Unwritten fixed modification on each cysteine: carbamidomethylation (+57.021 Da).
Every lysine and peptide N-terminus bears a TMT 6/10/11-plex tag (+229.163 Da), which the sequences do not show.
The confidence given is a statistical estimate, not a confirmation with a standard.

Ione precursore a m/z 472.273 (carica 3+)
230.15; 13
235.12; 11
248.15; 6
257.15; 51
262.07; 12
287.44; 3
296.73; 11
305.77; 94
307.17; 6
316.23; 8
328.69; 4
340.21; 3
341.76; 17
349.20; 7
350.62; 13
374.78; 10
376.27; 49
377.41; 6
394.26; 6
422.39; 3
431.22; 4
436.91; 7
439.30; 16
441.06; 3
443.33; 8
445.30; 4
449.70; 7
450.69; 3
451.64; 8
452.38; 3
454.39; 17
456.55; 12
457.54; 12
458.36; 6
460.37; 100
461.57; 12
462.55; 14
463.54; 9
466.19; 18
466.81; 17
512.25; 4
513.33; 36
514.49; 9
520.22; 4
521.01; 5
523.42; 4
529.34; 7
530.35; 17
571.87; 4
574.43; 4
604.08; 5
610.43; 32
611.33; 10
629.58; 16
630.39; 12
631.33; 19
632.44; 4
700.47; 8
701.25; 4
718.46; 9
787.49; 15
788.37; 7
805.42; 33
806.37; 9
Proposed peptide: GSGVTSSPHK [0.99]
Molecular formula: C55[13C]8H105N15[15N]2O19 | Calculated monoisotopic mass: 1413.7982 Da | Intensity explained: 45% | Bonds covered: 7 of 9 | From protein: Microtubule cross-linking factor 1 (MTCL1, Q9Y4B5) | Location: 1655-1664 | Species: Homo sapiens | Measured neutral mass: 1413.797 Da | Stretches of unproven order: G1-G3
Interpreted peaks:
- 257.15: y2++
- 305.77: y3++
- 316.23: b5++
- 349.20: y4++
- 376.27: y1
- 377.41: y1 isotope
- 431.22: b3
- 513.33: y2
- 514.49: y2 isotope
- 520.22: b9++
- 530.35: b4
- 610.43: y3
- 611.33: y3 isotope
- 631.33: b5
- 632.44: b5 isotope
- 718.46: b6
- 805.42: b7
- 806.37: b7 isotope

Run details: Biological source: Homo sapiens. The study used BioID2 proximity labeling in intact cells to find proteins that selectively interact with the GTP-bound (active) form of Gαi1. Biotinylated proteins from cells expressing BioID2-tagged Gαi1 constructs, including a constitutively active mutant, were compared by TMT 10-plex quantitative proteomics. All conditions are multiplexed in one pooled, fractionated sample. Reduction with DTT, chloroacetamide alkylation, trypsin digestion, C18 desalting, TMT10plex labeling, pooled, high-pH reversed-phase fractionation into 8 fractions; nano-LC C18 50 cm, Orbitrap Fusion, multinotch SPS-MS3 quantitation. Digest: trypsin. The mass spectrometer used was Orbitrap Fusion, with CID as the fragmentation method. Fragment m/z values are accurate only to about 0.5.